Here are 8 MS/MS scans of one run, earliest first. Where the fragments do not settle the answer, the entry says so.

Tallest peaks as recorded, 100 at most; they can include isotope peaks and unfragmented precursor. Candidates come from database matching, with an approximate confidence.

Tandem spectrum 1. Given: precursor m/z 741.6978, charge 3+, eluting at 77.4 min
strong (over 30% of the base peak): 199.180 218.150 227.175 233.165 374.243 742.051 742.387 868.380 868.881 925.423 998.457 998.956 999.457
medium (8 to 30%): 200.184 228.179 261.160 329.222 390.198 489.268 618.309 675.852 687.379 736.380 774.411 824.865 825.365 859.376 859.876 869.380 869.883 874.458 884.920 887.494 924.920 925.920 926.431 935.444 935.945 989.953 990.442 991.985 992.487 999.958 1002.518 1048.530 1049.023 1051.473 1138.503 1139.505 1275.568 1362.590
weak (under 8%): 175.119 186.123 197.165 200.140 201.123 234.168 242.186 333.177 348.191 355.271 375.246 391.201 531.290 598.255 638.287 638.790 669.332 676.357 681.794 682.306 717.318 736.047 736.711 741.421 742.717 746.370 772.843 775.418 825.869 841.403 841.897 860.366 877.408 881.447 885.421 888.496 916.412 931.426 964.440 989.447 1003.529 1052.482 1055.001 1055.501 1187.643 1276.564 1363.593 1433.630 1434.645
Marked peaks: no ion series assigned
Proposed sequence: unknown

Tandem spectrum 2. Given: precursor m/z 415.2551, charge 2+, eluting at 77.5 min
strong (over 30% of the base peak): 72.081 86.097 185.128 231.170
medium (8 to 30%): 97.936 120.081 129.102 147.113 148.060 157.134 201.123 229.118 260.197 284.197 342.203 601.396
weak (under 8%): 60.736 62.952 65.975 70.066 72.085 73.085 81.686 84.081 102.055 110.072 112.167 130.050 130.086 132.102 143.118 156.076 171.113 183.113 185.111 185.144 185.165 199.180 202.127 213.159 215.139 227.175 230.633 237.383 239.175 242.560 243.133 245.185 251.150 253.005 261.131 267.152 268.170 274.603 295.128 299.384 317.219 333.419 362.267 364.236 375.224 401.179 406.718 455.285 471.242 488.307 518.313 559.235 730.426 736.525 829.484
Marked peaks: no ion series assigned
Proposed sequence: unidentified

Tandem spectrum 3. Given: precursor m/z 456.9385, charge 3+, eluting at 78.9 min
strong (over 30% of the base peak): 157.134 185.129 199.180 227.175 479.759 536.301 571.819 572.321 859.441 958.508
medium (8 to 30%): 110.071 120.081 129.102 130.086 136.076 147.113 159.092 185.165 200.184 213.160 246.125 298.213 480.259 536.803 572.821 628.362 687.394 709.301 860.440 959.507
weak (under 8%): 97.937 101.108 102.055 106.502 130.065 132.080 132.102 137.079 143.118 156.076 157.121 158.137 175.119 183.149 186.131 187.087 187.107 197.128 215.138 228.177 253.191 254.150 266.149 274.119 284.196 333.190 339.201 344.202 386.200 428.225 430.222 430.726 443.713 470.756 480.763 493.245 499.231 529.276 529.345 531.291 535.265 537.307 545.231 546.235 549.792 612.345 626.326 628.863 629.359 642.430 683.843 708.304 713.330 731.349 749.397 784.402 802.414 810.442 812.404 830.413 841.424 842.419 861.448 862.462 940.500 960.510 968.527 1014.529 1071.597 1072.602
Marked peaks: no ion series assigned
Proposed sequence: unidentified

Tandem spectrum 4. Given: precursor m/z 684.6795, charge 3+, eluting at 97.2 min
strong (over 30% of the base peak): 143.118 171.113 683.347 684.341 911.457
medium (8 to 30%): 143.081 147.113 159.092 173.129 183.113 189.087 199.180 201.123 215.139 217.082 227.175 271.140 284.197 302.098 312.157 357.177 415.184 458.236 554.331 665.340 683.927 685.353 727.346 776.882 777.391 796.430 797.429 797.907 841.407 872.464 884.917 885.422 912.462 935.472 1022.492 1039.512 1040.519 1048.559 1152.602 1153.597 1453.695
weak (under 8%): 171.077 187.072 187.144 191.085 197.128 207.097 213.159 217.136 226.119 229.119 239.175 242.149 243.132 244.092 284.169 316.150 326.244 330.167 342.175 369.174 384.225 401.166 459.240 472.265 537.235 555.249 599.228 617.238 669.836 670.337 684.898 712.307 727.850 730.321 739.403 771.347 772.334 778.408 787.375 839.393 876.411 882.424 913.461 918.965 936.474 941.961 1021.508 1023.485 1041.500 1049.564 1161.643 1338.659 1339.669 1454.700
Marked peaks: no ion series assigned
Proposed sequence: no peptide assigned

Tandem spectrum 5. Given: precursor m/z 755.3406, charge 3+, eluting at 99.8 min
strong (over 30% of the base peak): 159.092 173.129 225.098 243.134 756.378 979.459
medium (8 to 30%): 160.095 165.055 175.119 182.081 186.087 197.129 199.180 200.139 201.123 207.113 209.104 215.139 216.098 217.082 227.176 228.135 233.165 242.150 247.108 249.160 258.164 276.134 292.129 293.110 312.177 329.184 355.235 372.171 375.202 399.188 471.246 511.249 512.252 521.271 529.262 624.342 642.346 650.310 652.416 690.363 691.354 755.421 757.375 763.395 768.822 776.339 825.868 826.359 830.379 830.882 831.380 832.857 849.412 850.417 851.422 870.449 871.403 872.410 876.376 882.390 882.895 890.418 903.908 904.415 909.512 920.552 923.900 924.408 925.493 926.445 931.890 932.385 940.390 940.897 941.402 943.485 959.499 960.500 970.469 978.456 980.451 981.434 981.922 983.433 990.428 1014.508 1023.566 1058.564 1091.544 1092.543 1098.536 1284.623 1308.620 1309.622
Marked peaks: no ion series assigned
Proposed sequence: unidentified

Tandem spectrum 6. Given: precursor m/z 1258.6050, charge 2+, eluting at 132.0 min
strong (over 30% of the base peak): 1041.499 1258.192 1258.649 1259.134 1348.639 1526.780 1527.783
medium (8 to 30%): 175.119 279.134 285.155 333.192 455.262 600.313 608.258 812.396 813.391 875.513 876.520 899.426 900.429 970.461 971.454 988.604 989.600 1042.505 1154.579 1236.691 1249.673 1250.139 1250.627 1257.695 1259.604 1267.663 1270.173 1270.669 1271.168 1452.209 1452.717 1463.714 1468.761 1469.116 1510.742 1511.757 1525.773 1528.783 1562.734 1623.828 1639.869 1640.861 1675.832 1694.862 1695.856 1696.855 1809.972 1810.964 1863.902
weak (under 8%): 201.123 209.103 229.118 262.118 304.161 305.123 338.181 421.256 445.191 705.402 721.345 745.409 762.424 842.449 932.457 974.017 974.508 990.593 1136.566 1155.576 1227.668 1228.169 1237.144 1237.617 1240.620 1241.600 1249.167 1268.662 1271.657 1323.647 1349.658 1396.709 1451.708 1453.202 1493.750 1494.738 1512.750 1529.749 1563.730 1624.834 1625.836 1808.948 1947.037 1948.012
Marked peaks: no ion series assigned
Proposed sequence: no confident match

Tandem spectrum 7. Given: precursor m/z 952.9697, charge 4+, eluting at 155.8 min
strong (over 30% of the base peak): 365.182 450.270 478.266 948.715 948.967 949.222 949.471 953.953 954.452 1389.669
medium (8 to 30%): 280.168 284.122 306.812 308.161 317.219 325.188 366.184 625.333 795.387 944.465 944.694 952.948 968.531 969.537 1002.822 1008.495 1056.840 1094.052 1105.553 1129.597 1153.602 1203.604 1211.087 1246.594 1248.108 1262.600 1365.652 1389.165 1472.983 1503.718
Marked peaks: no ion series assigned
Proposed sequence: unassigned

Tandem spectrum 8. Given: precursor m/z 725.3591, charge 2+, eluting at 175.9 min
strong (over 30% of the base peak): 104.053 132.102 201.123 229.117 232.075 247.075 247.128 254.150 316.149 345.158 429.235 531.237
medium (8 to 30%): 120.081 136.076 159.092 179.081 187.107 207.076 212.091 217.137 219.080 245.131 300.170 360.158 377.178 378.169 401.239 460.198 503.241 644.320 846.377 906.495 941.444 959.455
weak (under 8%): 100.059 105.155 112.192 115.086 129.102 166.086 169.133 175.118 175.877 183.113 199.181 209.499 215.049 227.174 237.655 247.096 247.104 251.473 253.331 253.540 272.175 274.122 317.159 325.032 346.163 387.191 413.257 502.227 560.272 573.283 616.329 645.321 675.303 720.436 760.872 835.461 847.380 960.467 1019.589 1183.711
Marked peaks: no ion series assigned
Proposed sequence: no confident match

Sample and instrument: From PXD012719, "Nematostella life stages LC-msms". The biological material was derived from Nematostella vectensis. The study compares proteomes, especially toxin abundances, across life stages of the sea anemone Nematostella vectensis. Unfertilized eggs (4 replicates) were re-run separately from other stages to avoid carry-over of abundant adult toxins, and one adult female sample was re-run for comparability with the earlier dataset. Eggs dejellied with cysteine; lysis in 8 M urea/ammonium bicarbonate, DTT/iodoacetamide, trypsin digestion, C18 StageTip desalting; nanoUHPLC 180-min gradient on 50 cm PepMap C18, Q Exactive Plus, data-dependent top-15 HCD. enzyme=trypsin. Fragmentation by HCD.